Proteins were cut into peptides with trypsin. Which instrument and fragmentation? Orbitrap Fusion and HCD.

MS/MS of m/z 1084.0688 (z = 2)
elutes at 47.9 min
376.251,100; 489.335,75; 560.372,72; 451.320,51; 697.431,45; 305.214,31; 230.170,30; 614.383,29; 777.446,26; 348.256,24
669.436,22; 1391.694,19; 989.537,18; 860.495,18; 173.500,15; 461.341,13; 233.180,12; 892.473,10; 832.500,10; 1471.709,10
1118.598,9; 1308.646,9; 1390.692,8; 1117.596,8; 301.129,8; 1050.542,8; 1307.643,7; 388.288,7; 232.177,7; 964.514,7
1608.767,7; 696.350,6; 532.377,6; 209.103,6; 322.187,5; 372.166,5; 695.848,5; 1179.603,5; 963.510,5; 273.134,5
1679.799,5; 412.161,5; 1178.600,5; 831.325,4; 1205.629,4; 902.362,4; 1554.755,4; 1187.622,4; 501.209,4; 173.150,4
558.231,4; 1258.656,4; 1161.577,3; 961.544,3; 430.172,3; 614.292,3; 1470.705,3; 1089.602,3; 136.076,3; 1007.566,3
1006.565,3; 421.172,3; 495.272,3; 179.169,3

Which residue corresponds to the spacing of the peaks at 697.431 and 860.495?
Measured gap 163.064 versus residue mass 163.063: a match to tyrosine (Y).

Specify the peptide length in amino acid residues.
It contains 13 residues.

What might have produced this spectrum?
* [+304.2071]-AIAHYEQSADYYK[+304.2071]: very high

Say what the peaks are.
451.320 y1, 614.383 y2, 777.446 y3, 892.473 y4, 963.510 y5, 1050.542 y6, 1178.600 y7, 1307.643 y8, 1470.705 y9, 376.251 b1, 489.335 b2, 560.372 b3, 697.431 b4, 860.495 b5, 989.537 b6, 495.272 b6++, 1117.596 b7, 1390.692 b10, 695.848 b10++, 1161.577 y7-NH3, 348.256 a1, 461.341 a2, 532.377 a3, 669.436 a4, 832.500 a5, 961.544 a6, 1089.602 a7, 209.103 internal AH, 273.134 internal HY-CO, 301.129 internal HY, 322.187 internal IAH, 372.166 internal AHY, 412.161 internal HYE-H2O, 421.172 internal YEQ, 430.172 internal HYE, 501.209 internal AHYE, 558.231 internal HYEQ, 136.076 imm. Y, 305.214 tag ion, 696.350 b10++ isotope, 1118.598 b7 isotope, 1179.603 y7 isotope, 1308.646 y8 isotope

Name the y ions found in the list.
y1, y2, y3, y4, y5, y6, y7, y8 and y9.

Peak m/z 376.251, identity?
For m/z 376.251, the assignment is b1: the first residue (A), charge 1+.